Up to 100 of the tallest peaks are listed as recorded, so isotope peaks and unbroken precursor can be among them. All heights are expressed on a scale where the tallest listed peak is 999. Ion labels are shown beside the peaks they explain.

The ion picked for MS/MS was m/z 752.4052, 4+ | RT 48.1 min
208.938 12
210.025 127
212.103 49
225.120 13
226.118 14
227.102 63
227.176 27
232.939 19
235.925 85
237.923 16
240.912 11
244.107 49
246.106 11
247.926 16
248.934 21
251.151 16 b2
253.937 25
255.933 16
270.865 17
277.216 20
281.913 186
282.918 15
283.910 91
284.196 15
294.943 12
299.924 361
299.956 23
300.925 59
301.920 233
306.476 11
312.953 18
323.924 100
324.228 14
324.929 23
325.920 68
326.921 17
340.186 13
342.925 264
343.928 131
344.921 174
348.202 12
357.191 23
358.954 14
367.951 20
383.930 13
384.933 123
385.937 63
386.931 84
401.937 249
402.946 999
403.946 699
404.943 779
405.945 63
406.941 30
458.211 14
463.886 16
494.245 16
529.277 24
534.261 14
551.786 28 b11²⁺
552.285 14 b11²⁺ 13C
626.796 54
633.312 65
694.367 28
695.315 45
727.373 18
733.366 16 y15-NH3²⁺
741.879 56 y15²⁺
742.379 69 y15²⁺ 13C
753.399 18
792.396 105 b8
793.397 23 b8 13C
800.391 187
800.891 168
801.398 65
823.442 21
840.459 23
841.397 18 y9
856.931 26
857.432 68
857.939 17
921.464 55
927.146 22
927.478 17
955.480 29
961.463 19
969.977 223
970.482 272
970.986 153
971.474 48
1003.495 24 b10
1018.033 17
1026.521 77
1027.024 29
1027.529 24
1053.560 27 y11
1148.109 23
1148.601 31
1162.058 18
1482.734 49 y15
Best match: HIADLAGNPNVILPVPAFNVINGGSHAGNK
Assignment confidence: 60%

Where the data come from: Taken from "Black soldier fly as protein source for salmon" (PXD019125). The sample comes from Salmo salar. Skin mucus soluble protein (20 µg in PBS, pH 8 with ammonium bicarbonate) digested with trypsin overnight; nanoLC (Ultimate 3000) coupled to Q Exactive LC-MS/MS; MaxQuant label-free (MaxLFQ) quantification against salmon proteome. Conditions of this sample: material: skin mucus; time: 7 weeks of feeding. The digest was prepared with trypsin. The peptide ions were fragmented by HCD; the mass spectrometer was Q Exactive.